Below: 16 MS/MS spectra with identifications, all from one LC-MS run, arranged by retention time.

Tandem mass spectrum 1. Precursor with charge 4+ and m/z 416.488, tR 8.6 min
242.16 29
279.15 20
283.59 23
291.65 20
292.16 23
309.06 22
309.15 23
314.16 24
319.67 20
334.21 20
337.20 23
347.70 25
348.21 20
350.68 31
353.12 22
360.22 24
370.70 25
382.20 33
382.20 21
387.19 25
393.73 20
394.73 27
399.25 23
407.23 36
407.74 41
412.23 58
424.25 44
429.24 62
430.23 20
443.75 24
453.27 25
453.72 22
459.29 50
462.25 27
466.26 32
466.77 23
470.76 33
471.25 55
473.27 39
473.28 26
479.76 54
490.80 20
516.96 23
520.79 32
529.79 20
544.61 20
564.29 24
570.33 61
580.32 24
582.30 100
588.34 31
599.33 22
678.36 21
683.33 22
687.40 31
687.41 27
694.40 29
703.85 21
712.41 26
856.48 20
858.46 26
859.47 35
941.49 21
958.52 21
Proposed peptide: QKRADLYTVESKKP (prob. 90%)
Modified residues: none | Elemental formula: C73H123N21O23 | Theoretical neutral mass: 1661.9101 Da | Cleavages seen: 6 of 13 | Taxon: Mus musculus
Fragment annotation:
582.30  b5-NH3
429.24  b7-H2O++
570.33  y5-H2O
412.23  p-NH3++++
479.76  b8-H2O++
459.29  y4
687.40  y6
588.34  y5
694.40  b6-H2O
394.73  y7++
858.46  b7-NH3
712.41  b6
347.70  b6-H2O++
599.33  b5
958.52  b8-H2O
291.65  b5-NH3++

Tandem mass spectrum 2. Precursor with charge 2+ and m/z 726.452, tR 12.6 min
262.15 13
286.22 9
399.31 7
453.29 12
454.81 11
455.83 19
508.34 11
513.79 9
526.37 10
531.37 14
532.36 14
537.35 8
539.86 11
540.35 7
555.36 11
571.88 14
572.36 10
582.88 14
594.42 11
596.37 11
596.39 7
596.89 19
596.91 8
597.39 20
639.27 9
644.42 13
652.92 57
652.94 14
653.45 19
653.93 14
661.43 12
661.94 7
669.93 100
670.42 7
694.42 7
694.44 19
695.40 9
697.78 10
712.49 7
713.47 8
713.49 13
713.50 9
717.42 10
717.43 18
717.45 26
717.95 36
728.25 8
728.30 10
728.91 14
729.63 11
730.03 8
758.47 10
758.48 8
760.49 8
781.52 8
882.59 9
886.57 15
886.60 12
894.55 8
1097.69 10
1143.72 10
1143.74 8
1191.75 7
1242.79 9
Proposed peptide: [Acetyl]-APVAGKKAKKGILE (prob. 90%)
Modified residues: acetylation on the N-terminus | Elemental formula: C66H118N18O18 | Theoretical neutral mass: 1450.8871 Da | Cleavages seen: 5 of 13
Fragment annotation:
669.93  y13++
652.92  b13++
717.95  p-NH3++
717.45  p-H2O++
886.57  y8
644.42  b13-NH3++
661.43  y13-NH3++
758.47  y7
596.39  b12++
670.42  y6-NH3
694.42  b7
1191.75  b12

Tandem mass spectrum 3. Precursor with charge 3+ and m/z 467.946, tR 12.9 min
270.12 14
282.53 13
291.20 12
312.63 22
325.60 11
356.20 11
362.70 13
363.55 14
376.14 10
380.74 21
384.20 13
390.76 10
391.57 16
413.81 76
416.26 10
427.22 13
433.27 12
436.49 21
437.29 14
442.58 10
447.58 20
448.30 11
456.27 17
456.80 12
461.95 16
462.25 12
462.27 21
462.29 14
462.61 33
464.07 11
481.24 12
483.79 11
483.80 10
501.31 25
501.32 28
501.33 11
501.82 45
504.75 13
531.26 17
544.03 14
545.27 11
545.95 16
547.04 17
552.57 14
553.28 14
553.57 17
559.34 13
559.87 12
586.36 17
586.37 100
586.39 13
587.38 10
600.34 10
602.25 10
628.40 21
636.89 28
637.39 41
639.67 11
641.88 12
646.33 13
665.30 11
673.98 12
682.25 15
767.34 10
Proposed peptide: ETGLQLSKRTLR (prob. 90%)
Modified residues: none | Elemental formula: C59H108N20O19 | Theoretical neutral mass: 1400.8100 Da | Cleavages seen: 5 of 11 | Taxon: Mus musculus
Fragment annotation:
586.37  y10++
637.39  y11++ iso1
462.61  p-NH3+++ iso1
636.89  y11++
501.31  y8++
380.74  y6++
462.27  p-NH3+++
461.95  p-H2O+++
437.29  y7++

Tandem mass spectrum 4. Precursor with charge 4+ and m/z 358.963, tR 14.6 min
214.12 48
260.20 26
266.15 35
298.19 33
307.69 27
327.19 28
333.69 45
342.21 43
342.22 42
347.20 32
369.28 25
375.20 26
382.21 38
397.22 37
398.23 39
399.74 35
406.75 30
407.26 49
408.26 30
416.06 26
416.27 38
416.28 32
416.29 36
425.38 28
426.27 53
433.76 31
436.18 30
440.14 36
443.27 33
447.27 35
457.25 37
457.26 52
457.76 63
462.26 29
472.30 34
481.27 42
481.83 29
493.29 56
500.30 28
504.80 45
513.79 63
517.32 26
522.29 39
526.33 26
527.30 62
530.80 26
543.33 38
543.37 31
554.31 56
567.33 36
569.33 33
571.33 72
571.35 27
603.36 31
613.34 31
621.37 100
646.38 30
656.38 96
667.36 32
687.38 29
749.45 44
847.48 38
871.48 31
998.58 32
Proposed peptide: [Acetyl]-AGRKGTAKVDFLK (prob. 98%)
Modified residues: acetylation on the N-terminus | Elemental formula: C64H109N19O18 | Theoretical neutral mass: 1431.8198 Da | Cleavages seen: 6 of 12 | Taxon: Mus musculus
Fragment annotation:
621.37  y5
513.79  b10++
407.26  y3
333.69  b7-H2O++
749.45  y6
481.27  y9-NH3++
342.22  internal GRK
522.29  y4
398.23  b8-NH3++
447.27  b9-H2O++
667.36  b7-NH3
613.34  b6
603.36  y5-H2O
406.75  b8++
260.20  y2

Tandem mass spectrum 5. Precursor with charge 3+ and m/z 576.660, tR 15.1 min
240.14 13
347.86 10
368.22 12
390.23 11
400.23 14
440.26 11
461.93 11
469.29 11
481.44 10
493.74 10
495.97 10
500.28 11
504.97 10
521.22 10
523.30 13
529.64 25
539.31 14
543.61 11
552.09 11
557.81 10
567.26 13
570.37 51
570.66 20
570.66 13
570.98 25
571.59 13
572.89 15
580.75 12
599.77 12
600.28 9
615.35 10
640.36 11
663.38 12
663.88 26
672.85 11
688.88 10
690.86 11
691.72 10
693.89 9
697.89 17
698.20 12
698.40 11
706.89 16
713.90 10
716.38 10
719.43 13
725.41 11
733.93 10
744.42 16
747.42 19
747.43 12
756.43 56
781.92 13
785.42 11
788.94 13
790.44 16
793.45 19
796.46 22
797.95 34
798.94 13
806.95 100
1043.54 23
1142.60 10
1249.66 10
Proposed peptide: LQTKVPETTQKASVTP (prob. 90%)
Modified residues: none | Elemental formula: C75H130N20O26 | Theoretical neutral mass: 1726.9465 Da | Cleavages seen: 6 of 15 | Taxon: Mus musculus
Fragment annotation:
806.95  b15++
756.43  b14++
570.37  b5
797.95  b15-H2O++
570.98  p-NH3+++
1043.54  y10-H2O
796.46  b7
570.66  p-H2O+++
747.42  b14-H2O++
697.89  b13-H2O++
706.89  b13++
798.94  y15-H2O++
663.38  b12++
390.23  b7-NH3++
440.26  b8-H2O++

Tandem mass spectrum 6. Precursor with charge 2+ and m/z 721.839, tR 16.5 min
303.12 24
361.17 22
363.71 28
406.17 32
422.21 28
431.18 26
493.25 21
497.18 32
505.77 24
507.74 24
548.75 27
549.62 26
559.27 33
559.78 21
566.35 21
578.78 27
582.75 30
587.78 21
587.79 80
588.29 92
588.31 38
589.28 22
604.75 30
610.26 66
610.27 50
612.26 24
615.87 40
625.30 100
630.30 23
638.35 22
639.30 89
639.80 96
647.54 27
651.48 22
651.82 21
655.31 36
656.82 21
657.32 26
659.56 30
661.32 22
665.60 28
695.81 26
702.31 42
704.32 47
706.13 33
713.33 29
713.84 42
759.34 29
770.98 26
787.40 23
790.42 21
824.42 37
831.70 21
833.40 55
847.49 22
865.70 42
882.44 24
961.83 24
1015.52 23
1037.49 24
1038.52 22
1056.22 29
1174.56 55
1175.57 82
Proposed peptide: MHHQSVLHSGYF (prob. 90%)
Modified residues: none | Elemental formula: C65H91N19O17S | Theoretical neutral mass: 1441.6561 Da | Cleavages seen: 4 of 11 | Taxon: Mus musculus
Fragment annotation:
639.80  b11++ iso1
639.30  b11++
610.26  y5
833.40  b7
1174.56  y10
713.84  p-NH3++ iso1
702.31  b6-H2O
406.17  b3
713.33  p-NH3++
548.75  b10-H2O++
578.78  y10-H2O++
1037.49  y9
630.30  b11-H2O++
587.78  y10++

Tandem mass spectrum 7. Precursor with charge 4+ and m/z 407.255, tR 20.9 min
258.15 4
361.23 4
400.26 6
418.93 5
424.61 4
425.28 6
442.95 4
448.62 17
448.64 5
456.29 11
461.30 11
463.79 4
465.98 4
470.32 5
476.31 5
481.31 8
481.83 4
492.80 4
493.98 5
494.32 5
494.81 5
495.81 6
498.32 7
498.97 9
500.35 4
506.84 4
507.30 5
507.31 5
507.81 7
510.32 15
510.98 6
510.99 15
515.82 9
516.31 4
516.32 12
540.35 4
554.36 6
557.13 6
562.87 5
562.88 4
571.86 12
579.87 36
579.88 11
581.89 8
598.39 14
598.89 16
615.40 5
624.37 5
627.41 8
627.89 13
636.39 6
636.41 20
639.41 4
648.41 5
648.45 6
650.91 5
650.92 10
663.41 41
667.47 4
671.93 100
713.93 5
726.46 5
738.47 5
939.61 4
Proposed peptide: PSVALKSPRLRRVF (prob. 90%)
Modified residues: none | Elemental formula: C74H128N24O17 | Theoretical neutral mass: 1624.9889 Da | Cleavages seen: 6 of 13 | Taxon: Mus musculus
Fragment annotation:
671.93  y11++
663.41  y11-NH3++
579.87  y9++
636.41  y10++
510.32  y13+++
627.89  y10-NH3++
516.32  b10-H2O++
515.82  y8++
627.41  y10-H2O++
481.31  y12+++
507.30  y8-NH3++
463.79  y7-NH3++
424.61  y10+++
258.15  internal SVA
361.23  y12++++

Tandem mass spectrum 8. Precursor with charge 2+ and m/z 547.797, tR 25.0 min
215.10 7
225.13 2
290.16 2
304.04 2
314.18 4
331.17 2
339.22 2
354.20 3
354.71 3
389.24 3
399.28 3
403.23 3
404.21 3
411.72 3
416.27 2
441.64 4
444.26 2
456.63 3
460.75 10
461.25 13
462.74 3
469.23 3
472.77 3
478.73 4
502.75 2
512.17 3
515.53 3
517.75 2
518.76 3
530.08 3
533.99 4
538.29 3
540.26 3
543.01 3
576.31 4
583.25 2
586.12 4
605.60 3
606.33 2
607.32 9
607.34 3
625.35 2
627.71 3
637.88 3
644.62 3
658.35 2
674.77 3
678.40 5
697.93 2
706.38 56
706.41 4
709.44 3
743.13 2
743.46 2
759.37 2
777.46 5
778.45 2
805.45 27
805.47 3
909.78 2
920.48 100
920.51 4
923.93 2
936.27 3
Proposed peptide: SSRIYVVDVG (prob. 99%)
Modified residues: none | Elemental formula: C48H79N13O16 | Theoretical neutral mass: 1093.5768 Da | Cleavages seen: 7 of 9
Fragment annotation:
920.48  b8
706.38  b6
805.45  b7
460.75  b8++
607.32  b5
215.10  internal VD
777.46  a7
920.51  y8
403.23  b7++
331.17  b3
444.26  b4

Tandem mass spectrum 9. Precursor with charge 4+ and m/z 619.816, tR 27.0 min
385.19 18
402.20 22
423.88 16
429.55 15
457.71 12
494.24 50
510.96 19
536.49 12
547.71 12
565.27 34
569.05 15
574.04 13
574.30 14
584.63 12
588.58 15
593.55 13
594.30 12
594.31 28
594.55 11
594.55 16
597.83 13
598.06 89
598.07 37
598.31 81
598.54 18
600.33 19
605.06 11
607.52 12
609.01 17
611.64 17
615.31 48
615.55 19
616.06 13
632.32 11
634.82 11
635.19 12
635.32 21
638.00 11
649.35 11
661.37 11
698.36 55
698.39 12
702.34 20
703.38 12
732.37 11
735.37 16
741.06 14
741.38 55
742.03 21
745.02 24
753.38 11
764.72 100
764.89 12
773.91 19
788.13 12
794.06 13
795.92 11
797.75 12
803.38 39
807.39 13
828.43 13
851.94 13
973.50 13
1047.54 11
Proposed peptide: SPAQFLYRIDQPKETHAFGRD (prob. 90%)
Modified residues: none | Elemental formula: C111H166N32O33 | Theoretical neutral mass: 2475.2295 Da | Cleavages seen: 10 of 20
Fragment annotation:
764.72  y19+++
598.06  y20++++
598.31  y20++++ iso1
698.36  y17+++
494.24  y4
615.31  p-H2O++++
803.38  y7
565.27  y5
402.20  y7++
702.34  y6
615.55  p-NH3++++
611.64  y15+++
828.43  b14-H2O++
807.39  b7
973.50  y16++
457.71  y8-H2O++
649.35  y16+++
634.82  y11-NH3++
638.00  b16+++

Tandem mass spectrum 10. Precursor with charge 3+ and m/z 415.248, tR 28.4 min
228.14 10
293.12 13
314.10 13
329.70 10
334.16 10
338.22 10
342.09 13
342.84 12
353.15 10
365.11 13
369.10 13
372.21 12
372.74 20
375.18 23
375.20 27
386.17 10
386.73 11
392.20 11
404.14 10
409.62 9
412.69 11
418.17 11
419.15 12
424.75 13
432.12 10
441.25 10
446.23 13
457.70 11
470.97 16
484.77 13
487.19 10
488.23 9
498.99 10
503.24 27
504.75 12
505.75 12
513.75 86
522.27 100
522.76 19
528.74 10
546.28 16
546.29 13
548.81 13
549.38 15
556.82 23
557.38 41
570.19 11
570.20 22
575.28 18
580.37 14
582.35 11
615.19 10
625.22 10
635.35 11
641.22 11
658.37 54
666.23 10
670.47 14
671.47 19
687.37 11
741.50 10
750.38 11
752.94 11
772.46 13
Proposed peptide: RMSQALGRIVL (prob. 90%)
Modified residues: none | Elemental formula: C53H98N18O14S | Theoretical neutral mass: 1242.7231 Da | Cleavages seen: 5 of 10 | Taxon: Mus musculus
Fragment annotation:
557.38  y5
503.24  b4
375.18  b3
556.82  b10++
670.47  y6
687.37  b6
741.50  y7

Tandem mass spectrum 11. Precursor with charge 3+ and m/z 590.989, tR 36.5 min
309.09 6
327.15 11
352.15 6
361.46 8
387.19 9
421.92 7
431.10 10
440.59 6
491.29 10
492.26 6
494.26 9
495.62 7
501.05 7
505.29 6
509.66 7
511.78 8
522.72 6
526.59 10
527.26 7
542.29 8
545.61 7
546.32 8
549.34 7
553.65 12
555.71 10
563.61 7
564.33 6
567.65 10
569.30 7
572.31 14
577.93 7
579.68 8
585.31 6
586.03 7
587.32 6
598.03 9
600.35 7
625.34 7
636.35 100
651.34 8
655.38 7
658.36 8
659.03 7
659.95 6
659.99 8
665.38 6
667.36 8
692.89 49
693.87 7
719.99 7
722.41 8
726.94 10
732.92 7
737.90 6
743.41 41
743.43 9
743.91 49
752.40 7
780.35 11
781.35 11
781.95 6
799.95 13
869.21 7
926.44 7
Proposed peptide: GDLTLYQSNAILRHLG (prob. 90%)
Modified residues: none | Elemental formula: C78H127N23O24 | Theoretical neutral mass: 1769.9424 Da | Cleavages seen: 4 of 15
Fragment annotation:
636.35  y11++
743.91  y13++ iso1
692.89  y12++
743.41  y13++
799.95  y14++
491.29  internal LTLY
387.19  b4
585.31  p-NH3+++

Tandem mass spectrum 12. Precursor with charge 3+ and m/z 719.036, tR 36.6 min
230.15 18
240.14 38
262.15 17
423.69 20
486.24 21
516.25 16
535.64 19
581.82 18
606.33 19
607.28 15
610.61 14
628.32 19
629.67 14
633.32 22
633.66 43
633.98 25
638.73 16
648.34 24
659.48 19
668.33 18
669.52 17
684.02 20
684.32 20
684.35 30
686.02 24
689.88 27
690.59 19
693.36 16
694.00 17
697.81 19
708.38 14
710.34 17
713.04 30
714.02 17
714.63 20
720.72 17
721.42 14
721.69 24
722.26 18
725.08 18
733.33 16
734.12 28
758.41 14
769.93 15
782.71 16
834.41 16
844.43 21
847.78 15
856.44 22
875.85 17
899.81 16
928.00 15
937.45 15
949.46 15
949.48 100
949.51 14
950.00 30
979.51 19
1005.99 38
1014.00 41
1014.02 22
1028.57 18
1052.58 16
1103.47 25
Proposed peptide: KEPMTVSSDQMAKLRSLFS (prob. 90%)
Modified residues: none | Elemental formula: C92H155N25O30S2 | Theoretical neutral mass: 2154.0813 Da | Cleavages seen: 5 of 18 | Taxon: Mus musculus
Fragment annotation:
949.48  y17++
633.66  y17+++ iso1
1014.00  y18++
240.14  b2-H2O
713.04  p-H2O+++
648.34  y11++
633.32  y17+++
486.24  b4
230.15  a2
581.82  y10-H2O++
668.33  b6-H2O
516.25  internal PMTVS
1052.58  y9

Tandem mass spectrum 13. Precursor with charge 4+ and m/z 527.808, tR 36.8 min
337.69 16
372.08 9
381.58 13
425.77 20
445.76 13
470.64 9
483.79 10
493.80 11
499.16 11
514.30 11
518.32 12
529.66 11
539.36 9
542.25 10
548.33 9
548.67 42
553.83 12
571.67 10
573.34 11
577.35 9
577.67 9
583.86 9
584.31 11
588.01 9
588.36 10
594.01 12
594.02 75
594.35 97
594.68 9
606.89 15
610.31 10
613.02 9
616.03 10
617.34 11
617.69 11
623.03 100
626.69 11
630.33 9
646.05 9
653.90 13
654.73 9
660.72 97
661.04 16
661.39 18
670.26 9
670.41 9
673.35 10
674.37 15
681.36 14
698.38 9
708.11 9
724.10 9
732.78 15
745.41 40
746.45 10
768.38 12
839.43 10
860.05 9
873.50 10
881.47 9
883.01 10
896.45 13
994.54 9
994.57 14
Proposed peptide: GALSPGRAADLLLKAFKSRH (prob. 90%)
Modified residues: none | Elemental formula: C94H158N30O25 | Theoretical neutral mass: 2107.2014 Da | Cleavages seen: 8 of 19 | Taxon: Mus musculus
Fragment annotation:
623.03  y17+++
594.35  y16+++ iso1
660.72  y18+++
594.02  y16+++
745.41  y6
337.69  y5++
606.89  y10++
674.37  y5
896.45  b10
493.80  y8++
873.50  y7

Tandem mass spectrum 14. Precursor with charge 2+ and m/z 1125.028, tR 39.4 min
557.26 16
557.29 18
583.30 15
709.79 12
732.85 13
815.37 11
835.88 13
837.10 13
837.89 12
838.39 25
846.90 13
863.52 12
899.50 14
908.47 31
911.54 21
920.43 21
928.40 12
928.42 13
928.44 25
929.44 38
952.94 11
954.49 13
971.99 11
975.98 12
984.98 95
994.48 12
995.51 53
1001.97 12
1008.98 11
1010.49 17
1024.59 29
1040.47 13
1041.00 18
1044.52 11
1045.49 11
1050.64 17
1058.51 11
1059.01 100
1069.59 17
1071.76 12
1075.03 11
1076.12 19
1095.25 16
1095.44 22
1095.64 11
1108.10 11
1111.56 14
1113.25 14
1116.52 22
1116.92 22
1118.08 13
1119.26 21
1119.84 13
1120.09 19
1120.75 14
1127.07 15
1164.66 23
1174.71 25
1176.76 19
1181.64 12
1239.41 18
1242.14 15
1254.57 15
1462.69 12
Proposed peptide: AVQFHPEVSPGPTDTEYLFD (prob. 90%)
Modified residues: none | Elemental formula: C103H145N23O34 | Theoretical neutral mass: 2248.0324 Da | Cleavages seen: 8 of 19 | Taxon: Mus musculus
Fragment annotation:
984.98  b18++
995.51  b9
908.47  b8
838.39  b16-NH3++
1116.52  p-NH3++
557.26  y4
583.30  b5
1254.57  y11
846.90  b16++
928.42  b17++
1462.69  b14
837.89  b16-H2O++
975.98  b18-H2O++
1058.51  b19++

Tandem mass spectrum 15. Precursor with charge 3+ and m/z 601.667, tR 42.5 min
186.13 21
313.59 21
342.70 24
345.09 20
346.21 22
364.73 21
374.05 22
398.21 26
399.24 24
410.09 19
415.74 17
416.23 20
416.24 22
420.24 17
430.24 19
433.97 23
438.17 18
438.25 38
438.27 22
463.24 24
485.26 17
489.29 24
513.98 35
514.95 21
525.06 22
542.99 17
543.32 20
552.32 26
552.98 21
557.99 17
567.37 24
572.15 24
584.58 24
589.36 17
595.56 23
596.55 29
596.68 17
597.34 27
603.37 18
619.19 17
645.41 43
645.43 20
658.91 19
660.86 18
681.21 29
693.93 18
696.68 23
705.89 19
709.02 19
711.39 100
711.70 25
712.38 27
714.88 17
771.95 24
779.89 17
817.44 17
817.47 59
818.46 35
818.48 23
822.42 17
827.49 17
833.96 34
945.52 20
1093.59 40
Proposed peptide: HGAKIGFFQGDIRLLM (prob. 90%)
Modified residues: none | Elemental formula: C83H131N23O20S | Theoretical neutral mass: 1801.9661 Da | Cleavages seen: 4 of 15 | Taxon: Mus musculus
Fragment annotation:
711.39  b7
817.47  y7
645.41  y5
818.46  b15-H2O++
489.29  b5-H2O
945.52  y8
485.26  b9-NH3++

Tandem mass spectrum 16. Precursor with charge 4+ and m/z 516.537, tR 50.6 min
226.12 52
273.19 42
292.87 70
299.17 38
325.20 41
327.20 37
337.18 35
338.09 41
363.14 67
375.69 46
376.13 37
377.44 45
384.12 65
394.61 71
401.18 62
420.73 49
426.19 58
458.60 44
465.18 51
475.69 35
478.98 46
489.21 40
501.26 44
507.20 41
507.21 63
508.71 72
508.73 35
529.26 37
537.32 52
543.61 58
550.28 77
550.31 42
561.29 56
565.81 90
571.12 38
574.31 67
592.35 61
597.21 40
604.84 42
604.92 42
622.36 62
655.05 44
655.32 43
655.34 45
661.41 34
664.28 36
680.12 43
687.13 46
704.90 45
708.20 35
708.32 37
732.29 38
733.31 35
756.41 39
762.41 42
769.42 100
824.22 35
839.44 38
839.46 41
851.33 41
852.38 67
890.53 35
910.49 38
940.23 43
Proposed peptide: [Gln->pyro-Glu]-QAAFQKVVAGVAAALAHKYH (prob. 90%)
Modified residues: cyclisation to pyroglutamate on the N-terminus | Elemental formula: C96H147N27O24 | Theoretical neutral mass: 2062.1112 Da | Cleavages seen: 6 of 19 | Taxon: Mus musculus
Fragment annotation:
401.18  b4
226.12  a3
655.34  y5
704.90  b15++
604.84  y12++
839.46  y7
756.41  b7
910.49  y8

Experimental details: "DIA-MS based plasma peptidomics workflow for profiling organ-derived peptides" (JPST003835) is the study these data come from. Organism: Mus musculus. The study builds a DIA-MS peptidomics workflow for mouse plasma, using organ-derived peptides to make empirical spectral libraries. Peptide extracts from plasma and eleven organs were acquired by DDA and DIA, used to build libraries, and then applied to plasma DIA data. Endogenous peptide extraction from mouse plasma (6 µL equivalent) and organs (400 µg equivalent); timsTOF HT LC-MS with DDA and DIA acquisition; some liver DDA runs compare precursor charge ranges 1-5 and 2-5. Conditions of this sample: material: liver; extract: endogenous peptide extract. No digest: the peptides were measured without adding a protease. These spectra were measured on timsTOF HT.